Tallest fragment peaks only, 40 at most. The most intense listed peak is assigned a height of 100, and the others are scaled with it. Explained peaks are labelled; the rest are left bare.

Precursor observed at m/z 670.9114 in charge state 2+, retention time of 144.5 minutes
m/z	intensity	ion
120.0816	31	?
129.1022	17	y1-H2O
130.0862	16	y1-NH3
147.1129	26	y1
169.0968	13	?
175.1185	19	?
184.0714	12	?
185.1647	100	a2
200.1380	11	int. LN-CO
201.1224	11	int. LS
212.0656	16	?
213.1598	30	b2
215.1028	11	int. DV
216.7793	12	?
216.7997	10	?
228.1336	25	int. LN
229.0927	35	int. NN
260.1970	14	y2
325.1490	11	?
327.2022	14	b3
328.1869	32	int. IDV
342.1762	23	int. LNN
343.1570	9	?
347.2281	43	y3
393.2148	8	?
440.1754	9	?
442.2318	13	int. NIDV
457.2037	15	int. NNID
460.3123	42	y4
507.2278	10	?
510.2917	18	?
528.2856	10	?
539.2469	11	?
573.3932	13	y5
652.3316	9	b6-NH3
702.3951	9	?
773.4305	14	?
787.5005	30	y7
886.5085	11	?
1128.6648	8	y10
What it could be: {"VLNNIDVILSIK": 0.99}
Modifications: none | Theoretical neutral mass: 1339.8075 Da | Error: +0.6 ppm | Intensity explained: 70% | Cleavages seen: 8 of 11 | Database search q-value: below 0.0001 | Protein match: Type IV secretion system protein (pilX11, B1VJ56) | Residues: 304-315 | Order taken from the database: V1-L2, N4-I5, D6-V7
Likely also present: SGHPGAPM[+15.9949]GMADIAEVLWR/3 at m/z 670.99, with y1 = 175.1185 | b6 = 507.2278 | y5 = 702.3951 | y6 = 773.4305 | y7 = 886.5085

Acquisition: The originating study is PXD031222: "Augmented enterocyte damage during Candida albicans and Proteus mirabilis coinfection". Organisms in this study: Candida albicans and Proteus mirabilis HI4320. The sample was digested using trypsin. Spectrometer: Q Exactive HF.